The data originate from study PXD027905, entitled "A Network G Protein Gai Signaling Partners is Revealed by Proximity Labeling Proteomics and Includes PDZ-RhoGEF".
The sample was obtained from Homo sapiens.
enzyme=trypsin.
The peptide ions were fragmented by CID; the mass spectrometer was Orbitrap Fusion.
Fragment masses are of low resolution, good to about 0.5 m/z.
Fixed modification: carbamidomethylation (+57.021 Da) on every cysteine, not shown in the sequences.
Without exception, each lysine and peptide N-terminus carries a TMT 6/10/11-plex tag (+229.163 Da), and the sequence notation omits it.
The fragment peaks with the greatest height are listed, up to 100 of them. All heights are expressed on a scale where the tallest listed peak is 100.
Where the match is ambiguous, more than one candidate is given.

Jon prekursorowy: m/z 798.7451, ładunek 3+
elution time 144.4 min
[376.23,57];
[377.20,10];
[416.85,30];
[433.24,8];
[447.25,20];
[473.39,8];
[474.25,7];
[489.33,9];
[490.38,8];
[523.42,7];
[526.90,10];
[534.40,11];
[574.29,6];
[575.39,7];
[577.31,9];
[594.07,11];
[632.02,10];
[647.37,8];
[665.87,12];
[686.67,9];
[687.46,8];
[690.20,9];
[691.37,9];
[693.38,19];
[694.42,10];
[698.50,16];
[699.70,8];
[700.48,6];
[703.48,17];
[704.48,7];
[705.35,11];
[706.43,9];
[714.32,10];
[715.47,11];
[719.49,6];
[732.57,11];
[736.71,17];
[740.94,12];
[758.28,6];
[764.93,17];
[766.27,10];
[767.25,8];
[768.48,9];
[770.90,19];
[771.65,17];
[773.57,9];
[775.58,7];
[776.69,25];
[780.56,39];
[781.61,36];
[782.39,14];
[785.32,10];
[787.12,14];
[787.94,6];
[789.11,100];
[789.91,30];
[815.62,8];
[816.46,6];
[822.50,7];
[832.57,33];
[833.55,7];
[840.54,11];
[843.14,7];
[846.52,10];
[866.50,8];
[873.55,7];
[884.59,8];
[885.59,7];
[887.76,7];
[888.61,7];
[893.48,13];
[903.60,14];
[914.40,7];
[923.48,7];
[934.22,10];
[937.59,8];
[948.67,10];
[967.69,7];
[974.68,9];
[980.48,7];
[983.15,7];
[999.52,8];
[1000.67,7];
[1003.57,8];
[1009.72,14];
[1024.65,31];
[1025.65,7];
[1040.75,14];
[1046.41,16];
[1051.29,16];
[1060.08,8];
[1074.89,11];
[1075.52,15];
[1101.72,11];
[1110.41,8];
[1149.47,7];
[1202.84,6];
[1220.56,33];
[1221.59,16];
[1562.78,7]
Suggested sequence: ELLEGLDYSVDVEENLTAR
Estimated confidence: 90%
Also possible: -
Mods: only the fixed ones | Calculated mass: 2393.2165 Da | Precursor mass error: -1.3 ppm | Matched intensity: 17% | Bond coverage: 8 of 18 | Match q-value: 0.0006 | Source protein: Caspase-4 (CASP4, P49662) | Location: 164-182 | Measured neutral mass: 2393.213 Da | Order not shown by the fragments: E1-L6, Y8-D11, N15-L16, A18-R19
Ions assigned: 832.57 y7; 1024.65 b16^2; 416.85 y7^2; 703.48 y6; 698.50 y12^2; 1075.52 b17^2; 1101.72 b18-H2O^2; 732.57 b11^2; 846.52 b13^2; 999.52 b7; 884.59 b6; 1562.78 b12; 833.55 y7 13C; 704.48 y6 13C; 574.29 y5